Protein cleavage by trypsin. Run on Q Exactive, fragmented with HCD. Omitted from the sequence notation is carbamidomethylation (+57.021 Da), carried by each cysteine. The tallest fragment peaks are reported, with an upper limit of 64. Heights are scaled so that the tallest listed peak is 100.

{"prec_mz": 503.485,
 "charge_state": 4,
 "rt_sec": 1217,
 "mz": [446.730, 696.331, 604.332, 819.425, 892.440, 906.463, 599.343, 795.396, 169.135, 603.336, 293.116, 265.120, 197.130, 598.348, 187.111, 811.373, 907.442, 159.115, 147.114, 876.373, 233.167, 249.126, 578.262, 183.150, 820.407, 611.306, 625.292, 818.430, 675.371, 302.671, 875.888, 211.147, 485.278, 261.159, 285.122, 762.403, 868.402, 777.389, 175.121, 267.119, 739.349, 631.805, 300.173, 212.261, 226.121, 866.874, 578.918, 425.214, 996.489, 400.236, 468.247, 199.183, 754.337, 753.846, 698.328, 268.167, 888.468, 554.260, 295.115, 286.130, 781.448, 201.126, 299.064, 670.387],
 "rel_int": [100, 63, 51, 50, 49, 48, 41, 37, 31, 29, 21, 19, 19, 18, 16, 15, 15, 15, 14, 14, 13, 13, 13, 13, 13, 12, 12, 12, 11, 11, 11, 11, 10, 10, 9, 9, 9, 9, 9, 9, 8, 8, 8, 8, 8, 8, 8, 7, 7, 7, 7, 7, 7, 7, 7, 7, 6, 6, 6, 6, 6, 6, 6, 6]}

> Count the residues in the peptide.
Number of residues: 15.

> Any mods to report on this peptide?
Nope.

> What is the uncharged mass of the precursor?
Applying (m/z − 1.00728) × 4 yields 2009.911 Da.

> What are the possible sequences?
LFEDDEHEKEQYCIR (confident, 99%)

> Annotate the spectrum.
175.121: y1; 611.306: y4; 739.349: y5; 868.402: y6; 996.489: y7; 631.805: y9^2; 696.331: y10^2; 753.846: y11^2; 875.888: y13^2; 261.159: b2; 554.260: y8-18^2; 866.874: y13-18^2; 233.167: a2